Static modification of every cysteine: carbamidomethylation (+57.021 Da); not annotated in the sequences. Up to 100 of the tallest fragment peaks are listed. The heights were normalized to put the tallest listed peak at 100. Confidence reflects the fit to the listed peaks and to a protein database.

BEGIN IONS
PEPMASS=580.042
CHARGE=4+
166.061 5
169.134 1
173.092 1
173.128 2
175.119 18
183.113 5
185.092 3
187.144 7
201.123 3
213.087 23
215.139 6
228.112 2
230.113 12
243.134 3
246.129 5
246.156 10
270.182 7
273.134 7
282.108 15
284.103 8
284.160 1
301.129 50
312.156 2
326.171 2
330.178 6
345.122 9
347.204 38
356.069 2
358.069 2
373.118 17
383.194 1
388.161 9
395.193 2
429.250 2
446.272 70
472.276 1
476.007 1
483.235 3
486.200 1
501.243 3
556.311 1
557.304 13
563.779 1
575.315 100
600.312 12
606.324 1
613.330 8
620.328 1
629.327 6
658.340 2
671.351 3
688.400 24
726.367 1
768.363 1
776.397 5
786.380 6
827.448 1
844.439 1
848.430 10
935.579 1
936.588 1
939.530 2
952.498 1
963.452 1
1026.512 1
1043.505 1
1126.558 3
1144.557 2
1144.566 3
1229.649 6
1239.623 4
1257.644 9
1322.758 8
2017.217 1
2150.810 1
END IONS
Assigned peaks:
- 175.119: y1 +R
- 246.156: y2 +A
- 347.204: y3 +T
- 446.272: y4 +V
- 575.315: y5 +E
- 688.400: y6 +L
- 848.430: y7 +C
- 963.452: y8 +D
- 301.129: b2 +YH
- 388.161: b3 +S
- 501.243: b4 +L
- 600.312: b5 +V
- 671.351: b6 +A
- 786.380: b7 +D
- 1144.566: b10 +KET
- 1257.644: b11 +I
- 629.327: b11++
- 330.178: y3-NH3
- 429.250: y4-NH3
- 557.304: y5-H2O
- 483.235: b4-H2O
- 768.363: b7-H2O
- 1126.558: b10-H2O
- 563.779: b10-H2O++
- 620.328: b11-H2O++
- 726.367: b13-H2O++
- 273.134: a2
- 1229.649: a11
- 173.092: internal TA
- 173.128: internal SL-CO
- 183.113: internal SL-H2O
- 185.092: internal PD-CO
- 187.144: internal TI-CO
- 201.123: internal SL
- 213.087: internal PD
- 215.139: internal TI
- 243.134: internal LE
- 326.171: internal IPD
- 373.118: internal PDC
- 472.276: internal KETI
- 486.200: internal IPDC
Ranking:
- YHSLVADKETIPDCLEVTAR | 0.99
Calculated mass: 2316.1420 Da
Intensity explained: 81%
Cleavages seen: 16 of 19
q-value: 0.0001
Species: Nitrososphaera viennensis

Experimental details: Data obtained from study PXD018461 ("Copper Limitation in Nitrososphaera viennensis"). Species of origin: Nitrososphaera viennensis EN76. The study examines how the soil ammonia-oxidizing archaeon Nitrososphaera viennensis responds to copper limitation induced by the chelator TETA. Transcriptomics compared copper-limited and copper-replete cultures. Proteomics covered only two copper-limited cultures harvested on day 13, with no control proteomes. The proteins were cleaved with trypsin. Analysis was carried out on Q Exactive Plus. Where isotope peaks gave a fragment's charge, it was converted to its singly charged m/z.